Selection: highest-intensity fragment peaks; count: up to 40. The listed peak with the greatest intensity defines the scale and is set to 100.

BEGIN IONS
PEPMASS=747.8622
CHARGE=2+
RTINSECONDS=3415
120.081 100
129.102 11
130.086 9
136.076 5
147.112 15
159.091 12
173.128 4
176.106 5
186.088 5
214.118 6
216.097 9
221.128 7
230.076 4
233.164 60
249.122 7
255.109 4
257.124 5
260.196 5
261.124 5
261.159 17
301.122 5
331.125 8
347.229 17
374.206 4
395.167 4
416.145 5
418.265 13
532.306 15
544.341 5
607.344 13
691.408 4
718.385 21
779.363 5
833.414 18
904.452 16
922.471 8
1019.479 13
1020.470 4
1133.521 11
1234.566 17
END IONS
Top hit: LFTNDADWNASLK
ID confidence: very strong, 99%
Modified residues: none
Calculated mass: 1493.7151 Da
Precursor mass error: -3.5 ppm
Share of listed intensity explained: 82%
Cleavages seen: 11 of 12
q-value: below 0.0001
Protein match: Oligopeptidase F (HMPREF9195_00828, A0AA87NN43)
Protein positions: 23-35
Residues whose order the peaks leave open: L1-F2
Fragment ions: 120.081 F immonium; 233.164 a2; 718.385 y6; 833.414 y7; 347.229 y3; 1234.566 y11; 261.159 b2; 904.452 y8; 532.306 y5; 147.112 y1; 418.265 y4; 1019.479 y9; 159.091 W immonium; 1133.521 y10; 129.102 y1-H2O; 216.097 int(TN); 130.086 y1-NH3; 331.125 int(TND); 221.128 int(FT-CO); 249.122 int(FT); 186.088 int(NA); 260.196 y2; 230.076 int(ND)

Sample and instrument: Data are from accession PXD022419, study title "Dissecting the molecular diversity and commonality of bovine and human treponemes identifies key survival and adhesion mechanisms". Proteolysis was carried out with trypsin. Instrument of acquisition: Q Exactive.